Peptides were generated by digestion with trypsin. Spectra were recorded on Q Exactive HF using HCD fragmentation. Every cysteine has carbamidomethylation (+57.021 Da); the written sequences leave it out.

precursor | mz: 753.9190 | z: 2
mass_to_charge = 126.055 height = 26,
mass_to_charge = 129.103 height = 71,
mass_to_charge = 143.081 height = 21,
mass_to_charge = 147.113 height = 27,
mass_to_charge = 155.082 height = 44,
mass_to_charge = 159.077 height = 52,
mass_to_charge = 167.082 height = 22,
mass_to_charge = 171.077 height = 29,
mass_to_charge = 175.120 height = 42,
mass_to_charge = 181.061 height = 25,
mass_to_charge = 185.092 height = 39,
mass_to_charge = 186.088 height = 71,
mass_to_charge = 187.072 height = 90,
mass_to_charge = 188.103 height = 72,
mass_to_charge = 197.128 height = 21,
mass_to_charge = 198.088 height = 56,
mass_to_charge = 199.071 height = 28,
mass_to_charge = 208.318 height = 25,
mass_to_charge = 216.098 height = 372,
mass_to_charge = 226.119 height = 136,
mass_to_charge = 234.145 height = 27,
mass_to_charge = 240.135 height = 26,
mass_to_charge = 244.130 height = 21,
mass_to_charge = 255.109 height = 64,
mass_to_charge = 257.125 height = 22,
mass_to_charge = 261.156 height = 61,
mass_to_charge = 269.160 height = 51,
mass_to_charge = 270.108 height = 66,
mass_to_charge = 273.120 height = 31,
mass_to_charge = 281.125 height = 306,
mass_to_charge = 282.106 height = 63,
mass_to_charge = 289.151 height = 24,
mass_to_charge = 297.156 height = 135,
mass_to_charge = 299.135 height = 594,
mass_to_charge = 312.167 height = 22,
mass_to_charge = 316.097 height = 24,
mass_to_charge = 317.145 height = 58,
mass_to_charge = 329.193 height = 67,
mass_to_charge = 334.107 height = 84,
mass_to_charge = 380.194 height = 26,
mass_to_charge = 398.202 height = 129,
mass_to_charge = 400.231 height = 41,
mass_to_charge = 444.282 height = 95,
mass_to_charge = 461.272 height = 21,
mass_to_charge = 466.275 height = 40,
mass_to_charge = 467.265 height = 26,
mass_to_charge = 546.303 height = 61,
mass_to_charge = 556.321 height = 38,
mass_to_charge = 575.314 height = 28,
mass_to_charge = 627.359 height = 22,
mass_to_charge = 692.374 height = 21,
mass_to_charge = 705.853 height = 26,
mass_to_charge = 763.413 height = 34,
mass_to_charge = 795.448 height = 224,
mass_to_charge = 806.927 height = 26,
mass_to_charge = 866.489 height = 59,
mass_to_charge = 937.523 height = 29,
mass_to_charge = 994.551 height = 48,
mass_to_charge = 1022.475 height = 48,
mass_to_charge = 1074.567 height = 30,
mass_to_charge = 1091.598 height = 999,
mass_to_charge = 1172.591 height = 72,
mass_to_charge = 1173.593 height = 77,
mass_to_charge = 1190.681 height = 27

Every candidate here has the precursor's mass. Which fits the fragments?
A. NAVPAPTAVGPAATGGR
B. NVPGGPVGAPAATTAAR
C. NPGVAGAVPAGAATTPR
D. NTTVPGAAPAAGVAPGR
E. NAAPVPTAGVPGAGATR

Chosen: D (NTTVPGAAPAAGVAPGR).

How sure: 90%
Annotated peaks:
y1 +R: 175.120
y3 +PG: 329.193
y4 +A: 400.231
y6 +GV: 556.321
y7 +A: 627.359
y9 +PA: 795.448
y10 +A: 866.489
y11 +A: 937.523
y12 +G: 994.551
y13 +P: 1091.598
y13²⁺: 546.303
b2 +NT: 216.098
b3 +T: 317.145
y3-NH3: 312.167
y13-NH3: 1074.567
b2-H2O: 198.088
b2-NH3: 199.071
b3-H2O: 299.135
b4-H2O: 398.202
a2: 188.103
a3: 289.151
AA internal: 143.081
PG internal: 155.082
VP internal: 197.128
PGA internal: 226.119
AAP internal: 240.135
PGAA internal: 297.156
PAAGVA internal: 467.265